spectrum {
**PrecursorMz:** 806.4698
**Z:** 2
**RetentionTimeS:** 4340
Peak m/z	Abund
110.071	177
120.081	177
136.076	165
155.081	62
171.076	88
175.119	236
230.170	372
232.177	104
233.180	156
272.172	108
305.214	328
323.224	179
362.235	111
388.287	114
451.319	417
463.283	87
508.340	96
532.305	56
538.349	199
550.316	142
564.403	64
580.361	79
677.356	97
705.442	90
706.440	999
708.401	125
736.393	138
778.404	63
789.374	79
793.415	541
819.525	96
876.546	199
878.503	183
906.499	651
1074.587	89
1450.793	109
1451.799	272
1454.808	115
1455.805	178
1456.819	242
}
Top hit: [+304.2071]-GTSWGLPASK[+304.2071]
Conf.: near certain
Also possible: none in contention
PTMs: a TMTpro tag on the N-terminus and a TMTpro tag on K10 | Elemental formula: C61[13C]14H120N14[15N]4O20 | Precursor error: -1.7 ppm | Intensity explained: 56% | Cleavages seen: 8 of 9 | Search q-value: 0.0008 | Taxon: Homo sapiens
Assignments: cleaved tag = 305.214; b1 = 362.235; y1 = 451.319; b2 = 463.283; b3-H2O = 532.305; y2 = 538.349; b3 = 550.316; y4 = 706.440; a4 = 708.401; b4 = 736.393; b5 = 793.415; y5 = 819.525; y6 = 876.546; a6 = 878.503; b6 = 906.499; b8 = 1074.587

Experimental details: This sample is of Homo sapiens origin. Digestion of the proteins employed trypsin. Fragment spectra were generated by HCD and measured on Orbitrap Exploris 480.